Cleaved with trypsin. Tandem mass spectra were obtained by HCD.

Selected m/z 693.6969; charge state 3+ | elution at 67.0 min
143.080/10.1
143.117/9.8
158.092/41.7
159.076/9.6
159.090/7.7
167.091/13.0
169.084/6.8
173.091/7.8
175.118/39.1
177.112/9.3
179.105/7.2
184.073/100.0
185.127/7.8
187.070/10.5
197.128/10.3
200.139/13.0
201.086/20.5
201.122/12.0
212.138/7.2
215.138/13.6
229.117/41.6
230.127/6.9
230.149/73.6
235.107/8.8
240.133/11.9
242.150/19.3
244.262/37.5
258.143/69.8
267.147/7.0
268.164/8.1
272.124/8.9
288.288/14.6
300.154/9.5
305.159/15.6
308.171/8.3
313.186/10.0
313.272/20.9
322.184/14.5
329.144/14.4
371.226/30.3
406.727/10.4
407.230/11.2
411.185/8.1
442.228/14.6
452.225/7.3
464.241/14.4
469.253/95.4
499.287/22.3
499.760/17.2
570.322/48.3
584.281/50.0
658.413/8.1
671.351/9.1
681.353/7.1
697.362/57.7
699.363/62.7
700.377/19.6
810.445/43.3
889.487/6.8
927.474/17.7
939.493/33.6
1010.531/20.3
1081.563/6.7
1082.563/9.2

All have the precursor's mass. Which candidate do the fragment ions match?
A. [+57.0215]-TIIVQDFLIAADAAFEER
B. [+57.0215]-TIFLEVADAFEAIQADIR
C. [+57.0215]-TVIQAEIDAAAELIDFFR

Option C. How many b and y ions match? 2 for A, 2 for B and 16 for C.

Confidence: high
What each peak is: y1 175.118 | y2 322.184 | y3 469.253 | y4 584.281 | y5 697.362 | y6 810.445 | y7 939.493 | y8 1010.531 | y9 1081.563 | b1 159.076 | b2 258.143 | b3 371.226 | b4 499.287 | b5 570.322 | b6 699.363 | b8 927.474 | y1-NH3 158.092 | y2-NH3 305.159 | y3-NH3 452.225 | b2-H2O 240.133 | b6-H2O 681.353 | a2 230.149 | int(AA) 143.080 | int(AE-CO) 173.091 | int(DA) 187.070 | int(AE) 201.086 | int(ID-CO) 201.122 | int(ID) 229.117 | int(IQ) 242.150 | int(AAE) 272.124 | int(IDA) 300.154 | int(IQA) 313.186 | int(QAE) 329.144 | int(IQAE) 442.228